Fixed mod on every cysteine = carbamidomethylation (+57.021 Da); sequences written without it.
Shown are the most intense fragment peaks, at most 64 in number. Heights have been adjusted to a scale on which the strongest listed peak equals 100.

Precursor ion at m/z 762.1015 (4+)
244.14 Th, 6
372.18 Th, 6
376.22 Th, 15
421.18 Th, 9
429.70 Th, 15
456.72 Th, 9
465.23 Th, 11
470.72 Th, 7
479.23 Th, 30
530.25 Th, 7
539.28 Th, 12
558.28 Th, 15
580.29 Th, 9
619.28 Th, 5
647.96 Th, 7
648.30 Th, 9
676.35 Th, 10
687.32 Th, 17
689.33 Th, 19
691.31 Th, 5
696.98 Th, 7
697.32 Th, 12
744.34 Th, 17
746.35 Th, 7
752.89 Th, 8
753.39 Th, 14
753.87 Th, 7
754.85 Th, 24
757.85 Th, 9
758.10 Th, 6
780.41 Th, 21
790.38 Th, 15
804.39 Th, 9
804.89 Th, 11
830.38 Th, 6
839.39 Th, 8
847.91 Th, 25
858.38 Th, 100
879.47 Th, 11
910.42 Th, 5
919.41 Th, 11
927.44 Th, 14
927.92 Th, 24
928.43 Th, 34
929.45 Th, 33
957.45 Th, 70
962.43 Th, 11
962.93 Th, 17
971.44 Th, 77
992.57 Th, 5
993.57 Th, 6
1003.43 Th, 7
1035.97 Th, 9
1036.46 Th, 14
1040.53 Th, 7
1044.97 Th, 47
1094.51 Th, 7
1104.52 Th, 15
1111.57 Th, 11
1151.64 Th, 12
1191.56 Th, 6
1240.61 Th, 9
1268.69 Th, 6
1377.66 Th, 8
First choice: SRWQEGNVFSCSVMHEALHNHYTQK [medium, 70%]; alternatively SRWQQ(deam)GNVFSCSVMHEALHNHYTQK [very low, 20%]
Interpreted peaks for the first candidate: 244.14 b2, 376.22 y3, 421.18 b7-NH3(2+), 429.70 b7(2+), 470.72 b8-NH3(2+), 479.23 b8(2+), 539.28 y4, 558.28 b4, 647.96 y16(3+), 648.30 y16(3+) isotope, 676.35 y5, 687.32 b5, 689.33 y11(2+), 696.98 y17(3+), 697.32 y17(3+) isotope, 744.34 b6, 746.35 y12-NH3(2+), 754.85 y12(2+), 757.85 prec-NH3(4+), 758.10 prec-NH3(4+) isotope, 790.38 y6, 804.39 y13(2+), 804.89 y13(2+) isotope, 830.38 a7, 839.39 y14-NH3(2+), 847.91 y14(2+), 858.38 b7, 910.42 y7-NH3, 919.41 y15-NH3(2+), 927.44 y7, 927.92 y15(2+), 928.43 y15(2+) isotope, 929.45 a8, 957.45 b8, 962.43 y16-H2O(2+), 962.93 y16-NH3(2+), 971.44 y16(2+), 1003.43 b17(2+), 1035.97 y17-H2O(2+), 1036.46 y17-NH3(2+), 1040.53 y8, 1044.97 y17(2+), 1094.51 y18(2+), 1104.52 b9, 1111.57 y9, 1191.56 b10, 1240.61 y10, 1377.66 y11

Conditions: Sample: Homo sapiens. Recorded for this sample: material: serum antibodies; clinical group: pemphigus; extract: desmoglein affinity-purified (bound) fraction; method: LC-MS/MS, Q Exactive Plus. The proteins underwent trypsin digestion. Acquired with HCD fragmentation.